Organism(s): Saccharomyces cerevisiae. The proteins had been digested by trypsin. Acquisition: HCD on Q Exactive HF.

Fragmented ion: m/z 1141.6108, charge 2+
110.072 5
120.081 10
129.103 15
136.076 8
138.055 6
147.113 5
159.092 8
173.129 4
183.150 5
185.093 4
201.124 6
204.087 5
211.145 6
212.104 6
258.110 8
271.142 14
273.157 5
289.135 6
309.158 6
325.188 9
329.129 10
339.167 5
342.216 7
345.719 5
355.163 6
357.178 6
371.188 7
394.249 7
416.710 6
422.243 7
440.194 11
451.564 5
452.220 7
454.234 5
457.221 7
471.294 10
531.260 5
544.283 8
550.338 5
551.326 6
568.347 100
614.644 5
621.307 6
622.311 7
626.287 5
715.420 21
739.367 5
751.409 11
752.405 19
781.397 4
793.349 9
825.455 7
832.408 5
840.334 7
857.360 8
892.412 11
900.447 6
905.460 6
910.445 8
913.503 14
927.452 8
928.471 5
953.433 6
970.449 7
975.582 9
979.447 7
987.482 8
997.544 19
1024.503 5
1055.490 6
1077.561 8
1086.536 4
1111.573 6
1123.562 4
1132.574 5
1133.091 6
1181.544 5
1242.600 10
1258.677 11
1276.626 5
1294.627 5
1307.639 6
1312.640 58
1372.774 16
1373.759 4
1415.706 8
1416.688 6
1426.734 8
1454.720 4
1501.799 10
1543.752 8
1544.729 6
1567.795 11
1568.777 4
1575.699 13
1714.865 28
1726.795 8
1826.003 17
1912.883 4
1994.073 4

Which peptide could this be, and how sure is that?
{"KC[+57.0215]PAPNLEGGPSVFIFPPNIK": "90%"}

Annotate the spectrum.
120.08 (F immonium), 129.10 (y1-H2O), 147.11 (y1), 212.10 (int. GGP), 289.14 (b2), 309.16 (int. PPN), 325.19 (int. PNL), 329.13 (int. C[+57.0215]PA), 339.17 (int. NLE-H2O), 357.18 (int. NLE), 422.24 (int. PPNI), 440.19 (b4-NH3), 454.23 (int. PNLE), 457.22 (b4), 471.29 (y4), 551.33 (y5-NH3), 568.35 (y5), 715.42 (y6), 751.41 (y14 2+), 781.40 (b7), 910.45 (b8), 913.50 (y17 2+), 975.58 (y8), 997.54 (y19 2+), 1024.50 (b10), 1077.56 (y20 2+), 1133.09 (precursor-NH3 2+), 1307.64 (b13), 1372.77 (y13), 1454.72 (b14), 1501.80 (y14), 1567.80 (b15), 1714.87 (b16), 1826.00 (y17), 1994.07 (y19)

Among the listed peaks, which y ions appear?
y1, y4, y5, y6, y8, y13, y14, y17, y19 and y20.

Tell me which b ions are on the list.
b2, b4, b7, b8, b10, b13, b14, b15 and b16.